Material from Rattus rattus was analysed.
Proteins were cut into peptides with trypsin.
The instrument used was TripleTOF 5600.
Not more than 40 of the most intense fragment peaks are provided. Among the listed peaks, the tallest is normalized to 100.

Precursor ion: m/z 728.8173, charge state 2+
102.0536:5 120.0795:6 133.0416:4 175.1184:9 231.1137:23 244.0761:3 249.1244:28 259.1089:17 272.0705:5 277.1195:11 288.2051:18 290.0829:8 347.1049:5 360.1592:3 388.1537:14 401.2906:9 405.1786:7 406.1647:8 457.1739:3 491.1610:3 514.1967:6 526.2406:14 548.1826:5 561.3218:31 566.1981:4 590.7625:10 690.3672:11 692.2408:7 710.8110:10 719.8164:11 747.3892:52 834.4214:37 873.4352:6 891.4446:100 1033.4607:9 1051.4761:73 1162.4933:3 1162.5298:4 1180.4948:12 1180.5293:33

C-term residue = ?
R = arginine.

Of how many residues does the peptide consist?
Residue count: 12.

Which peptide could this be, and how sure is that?
EFEC[+57.0215]GSGEC[+57.0215]ILR [99%]

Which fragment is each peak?
m/z 102.05: a1
m/z 120.08: immonium F
m/z 175.12: y1
m/z 249.12: a2
m/z 259.11: b2-H2O
m/z 272.07: int(EC[+57.0215]-H2O)
m/z 277.12: b2
m/z 288.21: y2
m/z 290.08: int(EC[+57.0215])
m/z 347.10: int(EC[+57.0215]G)
m/z 388.15: b3-H2O
m/z 401.29: y3
m/z 406.16: b3
m/z 526.24: y9++
m/z 548.18: b4-H2O
m/z 561.32: y4
m/z 566.20: b4
m/z 590.76: y10++
m/z 690.37: y5
m/z 692.24: b6-H2O
m/z 719.82: prec-H2O++
m/z 747.39: y6
m/z 834.42: y7
m/z 873.44: y8-H2O
m/z 891.44: y8
m/z 1033.46: y9-H2O
m/z 1051.48: y9
m/z 1180.53: y10